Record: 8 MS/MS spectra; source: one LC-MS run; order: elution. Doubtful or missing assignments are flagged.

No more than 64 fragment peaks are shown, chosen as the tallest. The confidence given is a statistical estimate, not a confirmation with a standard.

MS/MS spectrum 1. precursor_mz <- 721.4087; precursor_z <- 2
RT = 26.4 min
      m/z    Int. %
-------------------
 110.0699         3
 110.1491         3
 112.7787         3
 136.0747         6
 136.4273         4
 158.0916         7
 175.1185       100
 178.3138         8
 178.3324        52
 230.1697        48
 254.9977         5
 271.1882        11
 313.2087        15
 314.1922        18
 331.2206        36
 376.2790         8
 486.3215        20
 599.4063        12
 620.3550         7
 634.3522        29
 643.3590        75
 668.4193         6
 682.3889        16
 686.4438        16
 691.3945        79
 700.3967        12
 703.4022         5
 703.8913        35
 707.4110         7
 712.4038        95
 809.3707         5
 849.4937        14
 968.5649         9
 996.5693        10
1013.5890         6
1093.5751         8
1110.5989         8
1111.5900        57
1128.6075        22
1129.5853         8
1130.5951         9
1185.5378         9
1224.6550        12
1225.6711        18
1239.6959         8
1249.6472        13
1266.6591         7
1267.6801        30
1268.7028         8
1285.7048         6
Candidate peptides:
* K(tmt)QLSYFDRR | probable
Mods: a TMT 6/10/11-plex tag on K1
Ions assigned: 175.12 is y1 | 331.22 is y2 | 486.32 is b2 | 599.41 is b3 | 686.44 is b4 | 849.49 is b5 | 996.57 is b6 | 1111.59 is b7 | 1267.68 is b8 | 634.35 is b8^2+ | 158.09 is y1-17 | 313.21 is y2-18 | 314.19 is y2-17 | 668.42 is b4-18 | 1093.58 is b7-18 | 1239.70 is a8 | 712.40 is precursor-18^2+ | 136.07 is immonium Y | 230.17 is intact tag

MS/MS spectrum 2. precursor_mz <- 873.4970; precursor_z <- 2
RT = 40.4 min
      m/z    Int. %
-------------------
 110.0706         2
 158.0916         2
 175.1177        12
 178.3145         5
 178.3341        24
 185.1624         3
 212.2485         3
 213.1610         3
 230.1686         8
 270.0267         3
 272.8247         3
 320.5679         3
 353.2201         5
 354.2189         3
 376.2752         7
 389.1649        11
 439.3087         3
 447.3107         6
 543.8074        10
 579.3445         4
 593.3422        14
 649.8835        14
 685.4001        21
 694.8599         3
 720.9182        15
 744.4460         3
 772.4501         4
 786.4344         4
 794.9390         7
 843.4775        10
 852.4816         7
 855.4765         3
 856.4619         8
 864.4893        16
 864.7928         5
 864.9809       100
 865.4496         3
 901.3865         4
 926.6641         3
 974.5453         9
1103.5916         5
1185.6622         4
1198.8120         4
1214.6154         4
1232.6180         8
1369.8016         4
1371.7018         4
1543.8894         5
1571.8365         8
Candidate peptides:
* (tmt)-KREELSNVLAAMR | favoured
* K(tmt)REELSNVLAAMR | outside chance
Ions assigned under the best match: 175.12 is y1 | 974.55 is y9 | 1103.59 is y10 | 1232.62 is y11 | 694.86 is y12^2+ | 772.45 is b4 | 543.81 is b7^2+ | 1185.66 is b8 | 593.34 is b8^2+ | 649.88 is b9^2+ | 1369.80 is b10 | 685.40 is b10^2+ | 720.92 is b11^2+ | 786.43 is b12^2+ | 158.09 is y1-17 | 1214.62 is y11-18 | 1371.70 is y12-17 | 864.49 is precursor-18^2+ | 864.98 is precursor-17^2+ | 185.16 is internal-VL-28 | 213.16 is internal-VL | 230.17 is intact tag

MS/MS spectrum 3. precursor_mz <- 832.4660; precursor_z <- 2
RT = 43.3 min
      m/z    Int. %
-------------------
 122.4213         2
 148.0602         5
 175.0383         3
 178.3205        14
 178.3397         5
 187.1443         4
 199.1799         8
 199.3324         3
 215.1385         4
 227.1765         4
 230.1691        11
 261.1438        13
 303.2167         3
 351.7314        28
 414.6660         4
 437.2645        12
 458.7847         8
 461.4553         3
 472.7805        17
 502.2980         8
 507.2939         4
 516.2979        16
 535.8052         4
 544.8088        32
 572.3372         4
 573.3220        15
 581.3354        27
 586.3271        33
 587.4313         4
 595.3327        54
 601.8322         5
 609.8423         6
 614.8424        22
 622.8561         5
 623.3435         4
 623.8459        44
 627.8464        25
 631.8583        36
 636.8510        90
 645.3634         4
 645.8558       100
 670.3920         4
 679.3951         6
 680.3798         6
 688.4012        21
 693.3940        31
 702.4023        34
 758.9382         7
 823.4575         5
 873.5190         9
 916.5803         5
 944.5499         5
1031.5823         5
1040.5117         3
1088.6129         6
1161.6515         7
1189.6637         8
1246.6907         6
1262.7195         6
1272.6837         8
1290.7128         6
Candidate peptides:
* (tmt)-K(tmt)DGNASGTTLLE | secure
Mods: a TMT 6/10/11-plex tag on the N-terminus and a TMT 6/10/11-plex tag on K1; Specificity: one end was not made by the enzyme
Ions assigned: 148.06 is y1 | 261.14 is y2 | 587.43 is b1 | 873.52 is b4 | 944.55 is b5 | 1031.58 is b6 | 516.30 is b6^2+ | 1088.61 is b7 | 544.81 is b7^2+ | 1189.66 is b8 | 595.33 is b8^2+ | 1290.71 is b9 | 645.86 is b9^2+ | 702.40 is b10^2+ | 758.94 is b11^2+ | 507.29 is b6-18^2+ | 535.81 is b7-18^2+ | 586.33 is b8-18^2+ | 1272.68 is b9-18 | 636.85 is b9-18^2+ | 693.39 is b10-18^2+ | 823.46 is precursor-18^2+ | 187.14 is internal-TL-28 | 199.18 is internal-LL-28 | 215.14 is internal-TL | 227.18 is internal-LL | 230.17 is intact tag

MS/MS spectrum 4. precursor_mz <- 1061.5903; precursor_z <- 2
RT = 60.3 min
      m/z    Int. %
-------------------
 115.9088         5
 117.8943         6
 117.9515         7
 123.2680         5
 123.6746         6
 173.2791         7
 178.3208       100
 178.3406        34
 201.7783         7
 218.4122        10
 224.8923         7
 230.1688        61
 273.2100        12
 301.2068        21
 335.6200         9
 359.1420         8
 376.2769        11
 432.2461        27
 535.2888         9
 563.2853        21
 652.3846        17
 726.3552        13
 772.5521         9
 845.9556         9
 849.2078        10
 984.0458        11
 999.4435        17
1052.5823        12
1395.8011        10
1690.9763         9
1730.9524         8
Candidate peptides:
* (tmt)-AMMYSGELK(tmt)FEK(tmt) with an M+1 precursor | secure
Mods: a TMT 6/10/11-plex tag on the N-terminus, a TMT 6/10/11-plex tag on K9 and a TMT 6/10/11-plex tag on K12
Ions assigned: 376.28 is y1 | 652.38 is y3 | 301.21 is b1 | 432.25 is b2 | 563.29 is b3 | 726.36 is b4 | 999.44 is b7 | 273.21 is a1 | 535.29 is a3 | 1052.58 is precursor-17^2+ | 230.17 is intact tag

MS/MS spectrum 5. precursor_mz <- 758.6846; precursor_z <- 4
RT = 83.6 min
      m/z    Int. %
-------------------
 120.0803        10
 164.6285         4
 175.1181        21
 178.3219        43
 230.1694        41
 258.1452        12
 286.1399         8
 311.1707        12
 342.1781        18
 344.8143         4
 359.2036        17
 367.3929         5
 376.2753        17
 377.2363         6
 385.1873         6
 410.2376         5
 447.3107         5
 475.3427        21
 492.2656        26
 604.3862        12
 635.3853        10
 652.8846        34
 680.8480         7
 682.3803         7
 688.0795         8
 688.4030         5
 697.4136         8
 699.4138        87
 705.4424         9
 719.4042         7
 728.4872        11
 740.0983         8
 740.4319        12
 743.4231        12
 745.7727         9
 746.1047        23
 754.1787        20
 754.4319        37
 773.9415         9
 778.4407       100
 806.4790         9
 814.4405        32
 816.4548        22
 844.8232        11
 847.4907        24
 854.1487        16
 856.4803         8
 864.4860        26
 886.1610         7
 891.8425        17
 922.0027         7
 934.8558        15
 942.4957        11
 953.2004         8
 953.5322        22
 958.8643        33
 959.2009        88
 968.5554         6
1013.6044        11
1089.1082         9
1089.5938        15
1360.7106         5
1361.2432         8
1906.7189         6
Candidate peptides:
* (tmt)-FDVQLK(tmt)DLEK(tmt)WQN(deam)NLLPSR | secure
Mods: a TMT 6/10/11-plex tag on the N-terminus, a TMT 6/10/11-plex tag on K6, a TMT 6/10/11-plex tag on K10 and deamidation on N13
Ions assigned: 175.12 is y1 | 359.20 is y3 | 699.41 is y6 | 814.44 is y7 | 942.50 is y8 | 743.42 is y10^2+ | 864.49 is y12^2+ | 922.00 is y13^2+ | 847.49 is y17^3+ | 377.24 is b1 | 492.27 is b2 | 652.88 is b7^2+ | 773.94 is b9^2+ | 635.39 is b10^3+ | 697.41 is b11^3+ | 740.10 is b12^3+ | 778.44 is b13^3+ | 816.45 is b14^3+ | 854.15 is b15^3+ | 891.84 is b16^3+ | 953.20 is b18^3+ | 342.18 is y3-17 | 682.38 is y6-17 | 754.18 is precursor-18^4+ | 754.43 is precursor-17^4+ | 120.08 is immonium F | 230.17 is intact tag | 740.43 is b12^3+ isotope | 953.53 is b18^3+ isotope

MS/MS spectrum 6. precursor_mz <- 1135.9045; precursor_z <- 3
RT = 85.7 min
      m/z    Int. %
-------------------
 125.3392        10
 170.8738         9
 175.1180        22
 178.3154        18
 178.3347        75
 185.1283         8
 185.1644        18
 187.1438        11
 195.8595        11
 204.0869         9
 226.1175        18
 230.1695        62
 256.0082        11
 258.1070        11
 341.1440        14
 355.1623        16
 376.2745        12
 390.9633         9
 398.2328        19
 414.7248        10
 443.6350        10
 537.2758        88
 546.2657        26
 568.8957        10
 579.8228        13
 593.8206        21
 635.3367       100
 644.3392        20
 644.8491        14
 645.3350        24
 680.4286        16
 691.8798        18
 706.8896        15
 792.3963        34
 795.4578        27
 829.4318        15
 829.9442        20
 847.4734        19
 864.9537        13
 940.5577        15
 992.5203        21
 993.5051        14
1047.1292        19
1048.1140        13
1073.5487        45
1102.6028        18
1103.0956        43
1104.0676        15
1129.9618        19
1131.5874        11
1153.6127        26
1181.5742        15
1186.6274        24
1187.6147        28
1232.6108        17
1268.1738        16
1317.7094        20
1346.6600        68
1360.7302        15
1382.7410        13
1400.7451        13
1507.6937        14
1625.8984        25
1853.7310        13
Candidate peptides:
* (tmt)-LSHLDYDITLQEAGLC(cam)PQETVFVQERN with an M+1 precursor | secure
Mods: a TMT 6/10/11-plex tag on the N-terminus and carbamidomethylation on C16
Ions assigned: 546.27 is y4 | 645.34 is y5 | 792.40 is y6 | 992.52 is y8 | 1346.66 is y11 | 680.43 is b4 | 795.46 is b5 | 398.23 is b5^2+ | 1073.55 is b7 | 537.28 is b7^2+ | 1186.63 is b8 | 593.82 is b8^2+ | 644.34 is b9^2+ | 1400.75 is b10 | 829.43 is b12^2+ | 864.95 is b13^2+ | 1232.61 is y10-17 | 635.34 is b9-18^2+ | 1382.74 is b10-18 | 691.88 is b10-18^2+ | 226.12 is internal-PQ | 258.11 is internal-QE | 355.16 is internal-PQE | 230.17 is intact tag

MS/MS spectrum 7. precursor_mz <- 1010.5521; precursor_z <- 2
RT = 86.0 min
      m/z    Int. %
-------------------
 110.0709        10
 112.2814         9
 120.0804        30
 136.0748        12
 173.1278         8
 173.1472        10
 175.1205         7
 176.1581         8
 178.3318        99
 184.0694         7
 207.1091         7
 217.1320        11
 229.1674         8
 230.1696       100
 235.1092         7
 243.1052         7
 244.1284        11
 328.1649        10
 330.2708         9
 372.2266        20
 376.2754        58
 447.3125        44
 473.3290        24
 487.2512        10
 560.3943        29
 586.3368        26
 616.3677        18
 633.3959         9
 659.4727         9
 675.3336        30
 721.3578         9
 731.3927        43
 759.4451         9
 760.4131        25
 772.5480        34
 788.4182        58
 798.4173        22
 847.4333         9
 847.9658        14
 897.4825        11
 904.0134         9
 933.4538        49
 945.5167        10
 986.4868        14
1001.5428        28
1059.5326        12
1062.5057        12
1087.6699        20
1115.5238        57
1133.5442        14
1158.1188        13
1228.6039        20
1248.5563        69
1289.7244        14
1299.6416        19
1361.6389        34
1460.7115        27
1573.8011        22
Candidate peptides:
* (tmt)-WK(lac)DSDEADLVLAK(tmt) | favoured
Ions assigned: 376.28 is y1 | 447.31 is y2 | 560.39 is y3 | 659.47 is y4 | 772.55 is y5 | 1087.67 is y8 | 1289.72 is y10 | 616.37 is b2 | 731.39 is b3 | 933.45 is b5 | 1062.51 is b6 | 1133.54 is b7 | 1248.56 is b8 | 1361.64 is b9 | 1460.71 is b10 | 1573.80 is b11 | 1115.52 is b7-18 | 1001.54 is precursor-18^2+ | 230.17 is intact tag

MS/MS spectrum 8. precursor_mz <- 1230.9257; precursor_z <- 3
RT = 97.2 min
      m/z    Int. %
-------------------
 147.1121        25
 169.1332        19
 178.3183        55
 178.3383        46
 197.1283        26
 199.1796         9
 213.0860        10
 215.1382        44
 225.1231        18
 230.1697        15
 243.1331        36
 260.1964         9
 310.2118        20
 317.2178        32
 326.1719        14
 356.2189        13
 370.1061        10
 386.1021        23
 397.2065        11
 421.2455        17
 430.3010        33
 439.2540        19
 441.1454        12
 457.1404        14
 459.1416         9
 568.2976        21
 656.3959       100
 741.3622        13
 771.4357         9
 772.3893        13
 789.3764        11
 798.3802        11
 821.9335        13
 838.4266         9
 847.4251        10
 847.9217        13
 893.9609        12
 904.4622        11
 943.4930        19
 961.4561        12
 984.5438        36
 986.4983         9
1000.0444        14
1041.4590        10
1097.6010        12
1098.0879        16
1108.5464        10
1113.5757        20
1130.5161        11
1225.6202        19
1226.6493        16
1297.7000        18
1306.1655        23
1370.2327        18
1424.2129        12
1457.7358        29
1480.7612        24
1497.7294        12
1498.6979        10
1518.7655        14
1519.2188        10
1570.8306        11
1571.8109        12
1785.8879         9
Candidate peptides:
* (tmt)-DANC(cam)SVMRFLRDLIHTGVAN(deam)DHEEDFELR with an M+1 precursor | uncertain
Ions assigned: 847.92 is b12^2+ | 904.46 is b13^2+ | 1108.55 is b17^2+ | 1497.73 is b24-17^2+ | 230.17 is intact tag

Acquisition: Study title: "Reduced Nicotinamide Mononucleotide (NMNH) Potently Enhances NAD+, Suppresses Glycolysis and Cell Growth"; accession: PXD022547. The sample is from Homo sapiens. Sample conditions: material: cultured cells. The protease used was trypsin. Recorded with HCD fragmentation (instrument: Orbitrap Fusion Lumos).